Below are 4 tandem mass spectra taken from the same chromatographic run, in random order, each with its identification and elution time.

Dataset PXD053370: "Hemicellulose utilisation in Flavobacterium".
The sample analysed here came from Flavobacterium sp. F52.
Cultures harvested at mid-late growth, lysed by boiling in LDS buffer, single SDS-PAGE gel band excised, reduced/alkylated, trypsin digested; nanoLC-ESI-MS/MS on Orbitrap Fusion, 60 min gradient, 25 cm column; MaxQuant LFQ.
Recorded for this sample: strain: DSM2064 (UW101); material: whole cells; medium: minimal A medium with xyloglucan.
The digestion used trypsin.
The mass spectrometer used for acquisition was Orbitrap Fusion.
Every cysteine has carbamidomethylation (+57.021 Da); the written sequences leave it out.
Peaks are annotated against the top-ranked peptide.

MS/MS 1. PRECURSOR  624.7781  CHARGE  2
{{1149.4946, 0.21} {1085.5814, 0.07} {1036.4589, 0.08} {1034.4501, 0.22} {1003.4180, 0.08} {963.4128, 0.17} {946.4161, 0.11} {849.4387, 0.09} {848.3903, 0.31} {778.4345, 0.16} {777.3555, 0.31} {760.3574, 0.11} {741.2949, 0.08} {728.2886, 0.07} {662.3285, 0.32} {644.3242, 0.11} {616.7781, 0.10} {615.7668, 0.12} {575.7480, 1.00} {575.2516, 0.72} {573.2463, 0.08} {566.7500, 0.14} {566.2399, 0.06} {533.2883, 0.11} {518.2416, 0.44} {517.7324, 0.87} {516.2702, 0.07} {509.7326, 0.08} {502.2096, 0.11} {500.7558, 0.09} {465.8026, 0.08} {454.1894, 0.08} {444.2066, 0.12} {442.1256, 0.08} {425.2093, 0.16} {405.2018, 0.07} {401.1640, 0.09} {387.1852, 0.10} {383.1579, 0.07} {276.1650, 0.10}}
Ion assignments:
y3 +EEK 405.20
y4 +K 533.29
y5 +E 662.33
y6 +D 777.36
y7 +A 848.39
y8 +D 963.41
y9 +A 1034.45
y9^2 517.73
y10 +D 1149.49
y10^2 575.25
b4 401.16
y3-18 387.19
y4-17 516.27
y5-18 644.32
y10-18^2 566.24
b4-18 383.16
b5-18 454.19
prec-18^2 615.77
int ADEK 444.21
int DEKE 502.21
y10^2 iso1 575.75
Putative IDs:
#1 VDADADEKEEK (prob. 90%)
Elution time: 9.9 minutes

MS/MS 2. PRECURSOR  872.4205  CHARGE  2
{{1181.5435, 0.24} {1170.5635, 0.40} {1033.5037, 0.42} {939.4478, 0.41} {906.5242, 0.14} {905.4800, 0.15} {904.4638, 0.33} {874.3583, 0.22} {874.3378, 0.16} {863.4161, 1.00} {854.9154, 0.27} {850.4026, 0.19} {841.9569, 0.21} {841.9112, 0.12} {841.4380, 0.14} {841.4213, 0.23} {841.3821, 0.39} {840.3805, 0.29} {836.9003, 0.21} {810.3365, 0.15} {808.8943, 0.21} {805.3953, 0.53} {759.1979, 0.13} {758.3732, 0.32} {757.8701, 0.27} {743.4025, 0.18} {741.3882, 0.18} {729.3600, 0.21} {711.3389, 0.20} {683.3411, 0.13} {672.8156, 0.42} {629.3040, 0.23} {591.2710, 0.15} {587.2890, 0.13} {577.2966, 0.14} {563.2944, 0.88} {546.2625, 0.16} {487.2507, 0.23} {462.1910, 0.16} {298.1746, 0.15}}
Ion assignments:
y5 563.29
y7 +NQ 805.40
y8 +V 904.46
y9 +E 1033.50
y10 +H 1170.56
y11^2 +S 629.30
y12^2 +S 672.82
y13^2 +L 729.36
y14^2 +G 757.87
y16^2 +GT 836.90
b6 487.25
b8 +SH 711.34
b9 +E 840.38
b10 +V 939.45
b12 +NQ 1181.54
b12^2 591.27
y5-17 546.26
a8 683.34
prec-18^2 863.42
y14^2 iso1 758.37
Putative IDs:
#1 AGTGLSSHEVNQPGAYR (prob. 99%)
Elution time: 15.9 minutes

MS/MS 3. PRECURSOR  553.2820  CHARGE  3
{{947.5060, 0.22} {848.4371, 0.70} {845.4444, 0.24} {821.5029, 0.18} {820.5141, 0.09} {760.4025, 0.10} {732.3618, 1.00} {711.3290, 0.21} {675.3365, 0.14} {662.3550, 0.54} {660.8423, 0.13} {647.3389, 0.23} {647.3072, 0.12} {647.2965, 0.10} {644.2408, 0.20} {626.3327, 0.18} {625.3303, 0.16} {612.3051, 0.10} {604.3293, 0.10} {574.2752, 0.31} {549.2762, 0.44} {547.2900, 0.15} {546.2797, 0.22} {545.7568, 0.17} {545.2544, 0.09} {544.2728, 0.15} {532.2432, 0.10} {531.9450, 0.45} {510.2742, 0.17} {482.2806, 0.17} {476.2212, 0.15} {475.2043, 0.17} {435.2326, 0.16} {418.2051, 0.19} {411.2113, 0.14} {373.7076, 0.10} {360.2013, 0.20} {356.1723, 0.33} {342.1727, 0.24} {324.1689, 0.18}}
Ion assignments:
y3 +PYR 435.23
y4 +N 549.28
y5 +L 662.36
y6 +W 848.44
y7 +V 947.51
b4 475.20
b5 +V 574.28
b6 +H 711.33
b6^2 356.17
b10^2 612.31
b11^2 +P 660.84
y3-17 418.21
y4-17 532.24
b5-64 510.27
b9-18^2 546.28
prec-64^3 531.95
Putative IDs:
#1 RGM(ox)NVHVWLNPYR (prob. 99%)
Elution time: 24.2 minutes

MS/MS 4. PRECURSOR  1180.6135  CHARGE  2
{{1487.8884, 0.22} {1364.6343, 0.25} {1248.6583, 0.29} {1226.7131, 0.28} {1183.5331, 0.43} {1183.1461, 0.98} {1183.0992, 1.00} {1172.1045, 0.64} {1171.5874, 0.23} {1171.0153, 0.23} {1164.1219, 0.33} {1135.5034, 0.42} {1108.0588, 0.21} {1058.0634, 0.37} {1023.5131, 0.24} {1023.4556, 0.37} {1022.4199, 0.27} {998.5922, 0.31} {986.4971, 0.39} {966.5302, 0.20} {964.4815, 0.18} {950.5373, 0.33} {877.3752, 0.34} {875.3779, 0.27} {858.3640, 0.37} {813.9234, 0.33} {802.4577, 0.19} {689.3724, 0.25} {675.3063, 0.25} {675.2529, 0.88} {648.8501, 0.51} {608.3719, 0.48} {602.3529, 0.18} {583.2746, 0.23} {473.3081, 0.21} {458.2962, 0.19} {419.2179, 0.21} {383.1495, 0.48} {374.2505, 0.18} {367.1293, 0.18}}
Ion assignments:
y4 473.31
y5 +E 602.35
y6 +S 689.37
y7 +L 802.46
y9 +PV 998.59
y18^2 1058.06
b3 +MNH 383.15
b5 +YE 675.25
b7 +TV 875.38
b8 +F 1022.42
b9 +I 1135.50
prec-17^2 1172.10
Putative IDs:
#1 MNHYETVFILNPVLSEVQVK (prob. 99%)
Elution time: 42.2 minutes